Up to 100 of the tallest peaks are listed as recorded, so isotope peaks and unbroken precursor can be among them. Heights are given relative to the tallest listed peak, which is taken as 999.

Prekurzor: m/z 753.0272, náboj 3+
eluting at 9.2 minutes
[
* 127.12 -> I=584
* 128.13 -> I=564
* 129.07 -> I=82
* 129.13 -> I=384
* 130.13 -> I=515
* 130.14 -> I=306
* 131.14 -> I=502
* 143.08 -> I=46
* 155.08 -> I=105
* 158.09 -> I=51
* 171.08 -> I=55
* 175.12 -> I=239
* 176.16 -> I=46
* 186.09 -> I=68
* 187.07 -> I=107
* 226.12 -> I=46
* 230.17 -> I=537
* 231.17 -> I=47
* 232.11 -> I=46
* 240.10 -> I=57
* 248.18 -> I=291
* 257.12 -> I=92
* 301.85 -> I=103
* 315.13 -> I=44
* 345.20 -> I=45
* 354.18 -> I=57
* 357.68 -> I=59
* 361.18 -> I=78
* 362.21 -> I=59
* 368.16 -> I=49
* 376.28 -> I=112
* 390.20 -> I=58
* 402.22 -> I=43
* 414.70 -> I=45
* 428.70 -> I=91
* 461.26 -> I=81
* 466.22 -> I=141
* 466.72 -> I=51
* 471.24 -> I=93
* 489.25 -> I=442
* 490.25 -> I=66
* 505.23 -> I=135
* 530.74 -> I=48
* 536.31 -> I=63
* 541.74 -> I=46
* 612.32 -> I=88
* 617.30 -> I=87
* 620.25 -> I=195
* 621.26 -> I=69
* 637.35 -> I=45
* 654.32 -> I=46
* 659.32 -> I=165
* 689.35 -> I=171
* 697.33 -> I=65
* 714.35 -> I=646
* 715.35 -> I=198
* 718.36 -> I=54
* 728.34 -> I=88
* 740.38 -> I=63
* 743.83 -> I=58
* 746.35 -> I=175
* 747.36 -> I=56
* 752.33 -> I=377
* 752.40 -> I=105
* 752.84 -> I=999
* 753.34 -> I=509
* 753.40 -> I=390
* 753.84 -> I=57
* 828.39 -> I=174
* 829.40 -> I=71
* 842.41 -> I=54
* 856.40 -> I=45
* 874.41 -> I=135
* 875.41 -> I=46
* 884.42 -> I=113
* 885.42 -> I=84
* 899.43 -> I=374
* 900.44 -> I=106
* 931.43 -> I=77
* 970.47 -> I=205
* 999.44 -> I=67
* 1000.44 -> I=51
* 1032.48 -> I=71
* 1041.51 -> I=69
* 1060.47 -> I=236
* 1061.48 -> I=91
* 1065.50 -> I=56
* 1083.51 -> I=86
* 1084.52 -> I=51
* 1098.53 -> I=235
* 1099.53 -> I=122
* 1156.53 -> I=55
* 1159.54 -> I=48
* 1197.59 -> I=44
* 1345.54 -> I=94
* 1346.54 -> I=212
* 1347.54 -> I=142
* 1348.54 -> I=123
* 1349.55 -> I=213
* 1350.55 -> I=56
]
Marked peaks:
175.12 → y1 +R
361.18 → y3 +GE
617.30 → y6 +GAQ
714.35 → y7 +P
357.68 → y7^2
842.41 → y8 +Q
899.43 → y9 +G
970.47 → y10 +A
1041.51 → y11 +A
1098.53 → y12 +G
1197.59 → y13 +V
828.39 → y18^2
345.20 → b1 +(+229.16)-D
402.22 → b2 +G
489.25 → b3 +S
659.32 → b5 +P(+15.99)G
746.35 → b6 +S
874.41 → b7 +Q
931.43 → b8 +G
1060.47 → b9 +E
1159.54 → b10 +V
158.09 → y1-17
697.33 → y7-17
471.24 → b3-18
728.34 → b6-18
856.40 → b7-18
461.26 → a3
718.36 → a6
1032.48 → a9
129.07 → int GA
143.08 → int AA
155.08 → int PG
171.08 → int P(+15.99)G
186.09 → int QG
187.07 → int GE
226.12 → int QP
257.12 → int AGQ
315.13 → int QGE
354.18 → int AGQP
230.17 → intact tag
127.12 → reporter ion
128.13 → reporter ion
129.13 → reporter ion
130.13 → reporter ion
130.14 → reporter ion
131.14 → reporter ion
231.17 → intact tag 13C
490.25 → b3 13C
715.35 → y7 13C
747.36 → b6 13C
875.41 → b7 13C
900.44 → y9 13C
1061.48 → b9 13C
1099.53 → y12 13C
Ranked matches:
#1 (+229.16)-DGSP(+15.99)GSQGEVGAAGQPGAQGER [65%]
#2 (+229.16)-DGSP(+15.99)GSQGEVGAAGQPGQAGER [10%]
#3 something else [25%]
Observed mass: 2256.060 Da

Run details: The sample comes from Haliotis discus hannai. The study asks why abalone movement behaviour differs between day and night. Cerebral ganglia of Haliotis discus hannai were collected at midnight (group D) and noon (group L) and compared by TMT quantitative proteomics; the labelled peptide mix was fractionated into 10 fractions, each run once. The sample: run type: fraction series; material: cerebral ganglion; time of day: 00:00 (group D) and 12:00 (group L) mixed in TMT set. Peptides were produced with trypsin as the protease. Precursors were fragmented using HCD; instrument: LTQ FT.